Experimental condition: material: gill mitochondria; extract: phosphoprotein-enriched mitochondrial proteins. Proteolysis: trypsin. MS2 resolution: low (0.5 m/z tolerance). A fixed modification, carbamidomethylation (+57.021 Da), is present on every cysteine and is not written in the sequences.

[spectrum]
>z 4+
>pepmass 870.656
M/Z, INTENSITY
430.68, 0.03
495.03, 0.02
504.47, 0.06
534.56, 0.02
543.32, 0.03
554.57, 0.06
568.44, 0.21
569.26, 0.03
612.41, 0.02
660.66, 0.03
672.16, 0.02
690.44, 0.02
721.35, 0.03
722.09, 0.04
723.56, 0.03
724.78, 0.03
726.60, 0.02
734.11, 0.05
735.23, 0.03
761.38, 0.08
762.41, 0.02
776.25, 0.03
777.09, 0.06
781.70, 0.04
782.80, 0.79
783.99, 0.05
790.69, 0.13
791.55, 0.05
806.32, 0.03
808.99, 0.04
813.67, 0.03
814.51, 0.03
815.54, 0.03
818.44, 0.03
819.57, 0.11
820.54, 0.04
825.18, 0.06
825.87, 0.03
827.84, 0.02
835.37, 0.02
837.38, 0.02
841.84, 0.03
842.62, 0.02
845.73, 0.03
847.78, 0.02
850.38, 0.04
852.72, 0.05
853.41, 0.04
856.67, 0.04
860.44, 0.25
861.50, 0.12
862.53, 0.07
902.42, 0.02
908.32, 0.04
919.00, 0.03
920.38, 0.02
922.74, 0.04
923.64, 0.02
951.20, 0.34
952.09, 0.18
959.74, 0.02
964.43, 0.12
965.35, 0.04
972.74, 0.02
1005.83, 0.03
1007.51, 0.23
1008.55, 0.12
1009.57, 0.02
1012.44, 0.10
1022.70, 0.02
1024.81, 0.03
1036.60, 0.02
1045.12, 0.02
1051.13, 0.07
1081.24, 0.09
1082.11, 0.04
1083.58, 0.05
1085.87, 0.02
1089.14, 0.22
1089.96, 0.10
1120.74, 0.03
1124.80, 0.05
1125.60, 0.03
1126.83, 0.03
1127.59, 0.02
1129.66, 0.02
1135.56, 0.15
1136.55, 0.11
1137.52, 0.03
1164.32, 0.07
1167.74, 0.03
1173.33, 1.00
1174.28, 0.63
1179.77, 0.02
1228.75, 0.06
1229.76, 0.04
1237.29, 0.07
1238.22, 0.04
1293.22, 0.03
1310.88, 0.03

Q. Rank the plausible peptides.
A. FRCPEAVFQPSFLGM(+15.99)ESSGIHETTYNSIMK (85%); or FRCPEAVFQPSFLGMESSGIHETTYNSIM(+15.99)K (15%)

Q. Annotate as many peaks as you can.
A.
ion	m/z
b9++	568.44
b5	690.44
b6	761.38
b6 isotope	762.41
y21+++	782.80
b13++	790.69
b7	860.44
b7 isotope	861.50
y17++	951.20
b8 or y18++	1007.51
y19++	1081.24
b9	1135.56
b9 isotope	1136.55
y21++	1173.33

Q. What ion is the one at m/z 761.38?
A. Assignment for m/z 761.38: b6, i.e. the first 6 residues (FRCPEA), charge 1+.

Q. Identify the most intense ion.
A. The signal at m/z 1173.33 corresponds to y21++, namely the last 21 residues (PSFLGMESSGIHETTYNSIMK), charge 2+.

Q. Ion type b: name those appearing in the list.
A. b5, b6, b7, b9 and b13.

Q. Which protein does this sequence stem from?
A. Actin, cytoplasmic (CGI_10003491, K1Q821), residues 256 to 285; number of other genes with the same peptide: 1.